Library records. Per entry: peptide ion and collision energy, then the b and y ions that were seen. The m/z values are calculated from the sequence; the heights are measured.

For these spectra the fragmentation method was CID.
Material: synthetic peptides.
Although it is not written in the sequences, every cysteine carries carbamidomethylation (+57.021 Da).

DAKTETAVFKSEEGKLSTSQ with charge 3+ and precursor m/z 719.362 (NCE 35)
m/z:234.108; intensity:7; ann:y2
m/z:315.166; intensity:6; ann:b3
m/z:335.156; intensity:4; ann:y3
m/z:416.214; intensity:9; ann:b4
m/z:422.188; intensity:6; ann:y4
m/z:533.257; intensity:3; ann:y10^2
m/z:535.272; intensity:9; ann:y5
m/z:545.257; intensity:9; ann:b5
m/z:546.290; intensity:3; ann:b10^2
m/z:589.806; intensity:14; ann:b11^2
m/z:597.304; intensity:21; ann:y11^2
m/z:646.304; intensity:9; ann:b6
m/z:654.328; intensity:16; ann:b12^2
m/z:663.367; intensity:10; ann:y6
m/z:670.838; intensity:24; ann:y12^2
m/z:747.360; intensity:6; ann:b14^2
m/z:755.891; intensity:16; ann:y14^2
m/z:806.415; intensity:40; ann:y15^2
m/z:811.407; intensity:16; ann:b15^2
m/z:816.410; intensity:27; ann:b8
m/z:849.431; intensity:33; ann:y8
m/z:867.949; intensity:23; ann:b16^2
m/z:870.936; intensity:46; ann:y16^2
m/z:911.465; intensity:20; ann:b17^2
m/z:921.460; intensity:100; ann:y17^2
m/z:961.989; intensity:24; ann:b18^2
m/z:963.478; intensity:33; ann:b9
m/z:978.474; intensity:20; ann:y9
m/z:985.507; intensity:13; ann:y18^2
m/z:1005.505; intensity:66; ann:b19^2
m/z:1065.506; intensity:59; ann:y10
m/z:1091.573; intensity:10; ann:b10
m/z:1193.601; intensity:7; ann:y11
m/z:1307.648; intensity:1; ann:b12
m/z:1340.669; intensity:4; ann:y12

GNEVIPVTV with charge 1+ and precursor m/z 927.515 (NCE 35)
m/z:400.183; intensity:4; ann:b4
m/z:415.255; intensity:68; ann:y4
m/z:513.267; intensity:16; ann:b5
m/z:528.339; intensity:7; ann:y5
m/z:610.320; intensity:3; ann:b6
m/z:627.408; intensity:1; ann:y6
m/z:709.388; intensity:18; ann:b7
m/z:756.450; intensity:1; ann:y7
m/z:810.436; intensity:100; ann:b8

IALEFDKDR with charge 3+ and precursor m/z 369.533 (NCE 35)
m/z:175.119; intensity:2; ann:y1
m/z:185.128; intensity:17; ann:b2
m/z:340.672; intensity:5; ann:y5^2
m/z:405.193; intensity:6; ann:y6^2
m/z:461.735; intensity:100; ann:y7^2
m/z:497.254; intensity:72; ann:y8^2
m/z:680.336; intensity:2; ann:y5

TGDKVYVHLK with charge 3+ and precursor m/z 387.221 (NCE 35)
m/z:130.602; intensity:3; ann:y2^2
m/z:147.113; intensity:5; ann:y1
m/z:159.076; intensity:10; ann:b2
m/z:199.132; intensity:11; ann:y3^2
m/z:201.603; intensity:2; ann:b4^2
m/z:248.666; intensity:7; ann:y4^2
m/z:251.137; intensity:11; ann:b5^2
m/z:260.197; intensity:10; ann:y2
m/z:274.103; intensity:4; ann:b3
m/z:330.197; intensity:22; ann:y5^2
m/z:332.669; intensity:6; ann:b6^2
m/z:379.732; intensity:9; ann:y6^2
m/z:382.203; intensity:7; ann:b7^2
m/z:397.256; intensity:24; ann:y3
m/z:402.198; intensity:6; ann:b4
m/z:443.779; intensity:21; ann:y7^2
m/z:450.732; intensity:27; ann:b8^2
m/z:496.324; intensity:33; ann:y4
m/z:501.267; intensity:72; ann:b5
m/z:507.274; intensity:13; ann:b9^2
m/z:529.803; intensity:100; ann:y9^2
m/z:659.388; intensity:18; ann:y5
m/z:664.330; intensity:16; ann:b6
m/z:758.456; intensity:7; ann:y6
m/z:763.398; intensity:5; ann:b7

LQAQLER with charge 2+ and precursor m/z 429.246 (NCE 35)
m/z:175.119; intensity:2; ann:y1
m/z:242.150; intensity:33; ann:b2
m/z:304.162; intensity:4; ann:y2
m/z:313.187; intensity:6; ann:b3
m/z:372.704; intensity:6; ann:y6^2
m/z:417.246; intensity:5; ann:y3
m/z:441.246; intensity:1; ann:b4
m/z:545.304; intensity:11; ann:y4
m/z:554.330; intensity:2; ann:b5
m/z:616.341; intensity:100; ann:y5
m/z:683.372; intensity:2; ann:b6
m/z:744.400; intensity:3; ann:y6

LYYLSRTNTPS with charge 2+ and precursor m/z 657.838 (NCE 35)
m/z:203.103; intensity:31; ann:y2
m/z:277.155; intensity:22; ann:b2
m/z:304.150; intensity:8; ann:y3
m/z:418.193; intensity:2; ann:y4
m/z:440.218; intensity:26; ann:b3
m/z:506.267; intensity:1; ann:b8^2
m/z:519.241; intensity:3; ann:y5
m/z:519.764; intensity:23; ann:y9^2
m/z:553.302; intensity:12; ann:b4
m/z:556.790; intensity:11; ann:b9^2
m/z:605.317; intensity:11; ann:b10^2
m/z:640.334; intensity:27; ann:b5
m/z:675.342; intensity:14; ann:y6
m/z:762.374; intensity:43; ann:y7
m/z:796.435; intensity:11; ann:b6
m/z:875.458; intensity:26; ann:y8
m/z:897.483; intensity:8; ann:b7
m/z:1011.526; intensity:16; ann:b8
m/z:1038.521; intensity:37; ann:y9
m/z:1112.573; intensity:100; ann:b9

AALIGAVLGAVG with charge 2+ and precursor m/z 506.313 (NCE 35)
m/z:175.108; intensity:4; ann:y2
m/z:246.145; intensity:5; ann:y3
m/z:256.166; intensity:7; ann:b3
m/z:303.166; intensity:26; ann:y4
m/z:369.250; intensity:16; ann:b4
m/z:416.250; intensity:28; ann:y5
m/z:426.271; intensity:6; ann:b5
m/z:497.308; intensity:100; ann:b6
m/z:515.319; intensity:40; ann:y6
m/z:586.356; intensity:6; ann:y7
m/z:596.377; intensity:29; ann:b7
m/z:643.377; intensity:31; ann:y8
m/z:709.461; intensity:16; ann:b8
m/z:756.461; intensity:7; ann:y9
m/z:766.482; intensity:2; ann:b9
m/z:837.519; intensity:16; ann:b10
m/z:936.588; intensity:2; ann:b11

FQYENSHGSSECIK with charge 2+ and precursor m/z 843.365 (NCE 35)
m/z:260.197; intensity:2; ann:y2
m/z:276.134; intensity:17; ann:b2
m/z:420.228; intensity:12; ann:y3
m/z:439.198; intensity:9; ann:b3
m/z:459.211; intensity:1; ann:y8^2
m/z:482.201; intensity:2; ann:b8^2
m/z:525.717; intensity:2; ann:b9^2
m/z:549.270; intensity:5; ann:y4
m/z:559.748; intensity:6; ann:y10^2
m/z:568.240; intensity:8; ann:b4
m/z:569.233; intensity:2; ann:b10^2
m/z:624.270; intensity:6; ann:y11^2
m/z:633.755; intensity:2; ann:b11^2
m/z:636.302; intensity:15; ann:y5
m/z:682.283; intensity:5; ann:b5
m/z:705.801; intensity:100; ann:y12^2
m/z:713.770; intensity:6; ann:b12^2
m/z:723.334; intensity:20; ann:y6
m/z:769.315; intensity:11; ann:b6
m/z:770.312; intensity:9; ann:b13^2
m/z:780.356; intensity:85; ann:y7
m/z:906.374; intensity:26; ann:b7
m/z:917.415; intensity:48; ann:y8
m/z:963.396; intensity:13; ann:b8
m/z:1004.447; intensity:33; ann:y9
m/z:1050.427; intensity:12; ann:b9
m/z:1118.490; intensity:44; ann:y10
m/z:1137.460; intensity:4; ann:b10
m/z:1247.532; intensity:28; ann:y11
m/z:1266.502; intensity:16; ann:b11
m/z:1410.595; intensity:42; ann:y12
m/z:1426.533; intensity:9; ann:b12
m/z:1539.617; intensity:18; ann:b13

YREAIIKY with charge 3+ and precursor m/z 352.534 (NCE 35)
m/z:182.081; intensity:5; ann:y1
m/z:212.134; intensity:9; ann:y3^2
m/z:225.111; intensity:3; ann:b3^2
m/z:260.629; intensity:26; ann:b4^2
m/z:268.676; intensity:21; ann:y4^2
m/z:304.194; intensity:23; ann:y5^2
m/z:310.176; intensity:9; ann:y2
m/z:317.171; intensity:38; ann:b5^2
m/z:320.172; intensity:3; ann:b2
m/z:373.713; intensity:2; ann:b6^2
m/z:423.260; intensity:100; ann:y3
m/z:437.761; intensity:4; ann:b7^2
m/z:446.766; intensity:6; ann:y7^2
m/z:449.214; intensity:8; ann:b3
m/z:520.251; intensity:46; ann:b4
m/z:536.344; intensity:18; ann:y4
m/z:633.336; intensity:6; ann:b5
m/z:746.420; intensity:1; ann:b6

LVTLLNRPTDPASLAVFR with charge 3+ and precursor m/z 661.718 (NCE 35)
m/z:211.132; intensity:1; ann:y3^2
m/z:213.160; intensity:6; ann:b2
m/z:314.207; intensity:3; ann:b3
m/z:322.187; intensity:3; ann:y2
m/z:346.708; intensity:2; ann:y6^2
m/z:382.227; intensity:2; ann:y7^2
m/z:405.763; intensity:2; ann:b7^2
m/z:421.256; intensity:8; ann:y3
m/z:427.292; intensity:7; ann:b4
m/z:430.753; intensity:13; ann:y8^2
m/z:454.290; intensity:2; ann:b8^2
m/z:488.267; intensity:4; ann:y9^2
m/z:492.293; intensity:12; ann:y4
m/z:538.790; intensity:3; ann:y10^2
m/z:540.376; intensity:11; ann:b5
m/z:562.327; intensity:8; ann:b10^2
m/z:587.317; intensity:10; ann:y11^2
m/z:605.377; intensity:16; ann:y5
m/z:610.854; intensity:4; ann:b11^2
m/z:646.372; intensity:18; ann:b12^2
m/z:654.419; intensity:4; ann:b6
m/z:689.888; intensity:6; ann:b13^2
m/z:692.409; intensity:8; ann:y6
m/z:722.389; intensity:41; ann:y13^2
m/z:746.430; intensity:5; ann:b14^2
m/z:763.446; intensity:8; ann:y7
m/z:778.931; intensity:47; ann:y14^2
m/z:781.949; intensity:7; ann:b15^2
m/z:810.520; intensity:5; ann:b7
m/z:831.483; intensity:4; ann:b16^2
m/z:835.473; intensity:20; ann:y15^2
m/z:860.499; intensity:14; ann:y8
m/z:885.997; intensity:100; ann:y16^2
m/z:905.017; intensity:4; ann:b17^2
m/z:907.572; intensity:3; ann:b8
m/z:935.531; intensity:5; ann:y17^2
m/z:975.526; intensity:2; ann:y9
m/z:1008.620; intensity:1; ann:b9
m/z:1123.647; intensity:4; ann:b10
m/z:1173.626; intensity:2; ann:y11

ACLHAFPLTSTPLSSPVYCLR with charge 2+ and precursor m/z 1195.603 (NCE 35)
m/z:448.234; intensity:2; ann:y3
m/z:482.218; intensity:8; ann:b4
m/z:553.255; intensity:25; ann:b5
m/z:611.297; intensity:3; ann:y4
m/z:700.324; intensity:55; ann:b6
m/z:797.376; intensity:1; ann:b7
m/z:807.418; intensity:15; ann:y6
m/z:840.924; intensity:2; ann:b16^2
m/z:894.450; intensity:9; ann:y7
m/z:910.460; intensity:9; ann:b8
m/z:919.479; intensity:2; ann:y16^2
m/z:954.998; intensity:2; ann:y17^2
m/z:981.482; intensity:8; ann:y8
m/z:1011.508; intensity:7; ann:b9
m/z:1023.527; intensity:14; ann:y18^2
m/z:1052.005; intensity:2; ann:b19^2
m/z:1080.070; intensity:13; ann:y19^2
m/z:1094.566; intensity:2; ann:y9
m/z:1098.540; intensity:5; ann:b10
m/z:1160.085; intensity:3; ann:y20^2
m/z:1292.667; intensity:12; ann:y11
m/z:1379.699; intensity:18; ann:y12
m/z:1409.725; intensity:3; ann:b13
m/z:1480.746; intensity:15; ann:y13
m/z:1496.757; intensity:2; ann:b14
m/z:1583.789; intensity:3; ann:b15
m/z:1593.830; intensity:3; ann:y14
m/z:1690.883; intensity:100; ann:y15
m/z:1779.910; intensity:3; ann:b17
m/z:1837.952; intensity:25; ann:y16
m/z:1908.989; intensity:10; ann:y17
m/z:1942.973; intensity:1; ann:b18

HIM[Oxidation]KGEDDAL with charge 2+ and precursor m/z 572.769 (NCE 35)
m/z:251.150; intensity:39; ann:b2
m/z:356.676; intensity:3; ann:b6^2
m/z:398.186; intensity:11; ann:b3
m/z:414.189; intensity:41; ann:b7^2
m/z:433.193; intensity:3; ann:y4
m/z:471.703; intensity:58; ann:b8^2
m/z:504.239; intensity:5; ann:y9^2
m/z:507.221; intensity:100; ann:b9^2
m/z:526.281; intensity:3; ann:b4
m/z:562.235; intensity:5; ann:y5
m/z:712.345; intensity:19; ann:b6
m/z:747.352; intensity:9; ann:y7
m/z:827.372; intensity:12; ann:b7
m/z:894.387; intensity:39; ann:y8
m/z:942.399; intensity:12; ann:b8
m/z:1007.471; intensity:6; ann:y9
m/z:1013.436; intensity:3; ann:b9

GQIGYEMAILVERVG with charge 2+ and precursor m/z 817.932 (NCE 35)
m/z:299.171; intensity:2; ann:b3
m/z:331.209; intensity:6; ann:y3
m/z:460.251; intensity:21; ann:y4
m/z:519.256; intensity:2; ann:b5
m/z:559.320; intensity:23; ann:y5
m/z:640.339; intensity:2; ann:y11^2
m/z:648.299; intensity:4; ann:b6
m/z:668.850; intensity:4; ann:y12^2
m/z:672.404; intensity:31; ann:y6
m/z:725.392; intensity:13; ann:y13^2
m/z:730.882; intensity:100; ann:b13^2
m/z:779.339; intensity:16; ann:b7
m/z:780.416; intensity:74; ann:b14^2
m/z:785.488; intensity:17; ann:y7
m/z:789.421; intensity:11; ann:y14^2
m/z:850.376; intensity:5; ann:b8
m/z:856.525; intensity:7; ann:y8
m/z:963.460; intensity:18; ann:b9
m/z:987.566; intensity:7; ann:y9
m/z:1076.544; intensity:19; ann:b10
m/z:1116.608; intensity:9; ann:y10
m/z:1175.613; intensity:21; ann:b11
m/z:1279.672; intensity:3; ann:y11
m/z:1304.656; intensity:9; ann:b12
m/z:1336.693; intensity:9; ann:y12
m/z:1460.757; intensity:1; ann:b13